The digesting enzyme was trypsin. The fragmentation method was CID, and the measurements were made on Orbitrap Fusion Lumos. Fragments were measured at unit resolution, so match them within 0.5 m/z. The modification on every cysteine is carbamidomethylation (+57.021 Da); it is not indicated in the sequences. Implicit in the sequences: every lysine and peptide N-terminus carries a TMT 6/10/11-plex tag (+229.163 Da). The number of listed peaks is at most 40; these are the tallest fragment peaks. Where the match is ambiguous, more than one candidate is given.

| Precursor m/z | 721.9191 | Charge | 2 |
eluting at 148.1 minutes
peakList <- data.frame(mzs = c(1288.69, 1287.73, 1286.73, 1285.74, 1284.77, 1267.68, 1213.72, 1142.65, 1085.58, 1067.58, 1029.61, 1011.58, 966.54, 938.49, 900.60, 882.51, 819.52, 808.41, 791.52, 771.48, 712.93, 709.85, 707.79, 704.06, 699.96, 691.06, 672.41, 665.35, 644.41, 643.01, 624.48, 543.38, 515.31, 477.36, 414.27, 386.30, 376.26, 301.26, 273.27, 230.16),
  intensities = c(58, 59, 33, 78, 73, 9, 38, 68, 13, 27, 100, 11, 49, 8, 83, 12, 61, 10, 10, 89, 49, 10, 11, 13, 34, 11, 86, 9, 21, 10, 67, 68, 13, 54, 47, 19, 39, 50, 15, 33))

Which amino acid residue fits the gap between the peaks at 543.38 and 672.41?
The gap is 129.03, which matches glutamate (E), residue mass 129.04.

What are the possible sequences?
AIEEFFTK (99%)

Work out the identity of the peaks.
y1	376.26
y2	477.36
y3	624.48
y4	771.48
y5	900.60
y6	1029.61
y7	1142.65
b1	301.26
b2	414.27
b3	543.38
b4	672.41
b5	819.52
b6	966.54
b7	1067.58
y5-H2O	882.51
y6-H2O	1011.58
a1	273.27
a2	386.30
a4	644.41
a5	791.52
a6	938.49
a3 or y6++	515.31
precursor-H2O++	712.93

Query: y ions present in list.
y1, y2, y3, y4, y5, y6 and y7.

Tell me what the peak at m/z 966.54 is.
At m/z 966.54: b6, corresponding to the first 6 residues (AIEEFF), charge 1+.

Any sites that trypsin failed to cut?
No missed cleavages.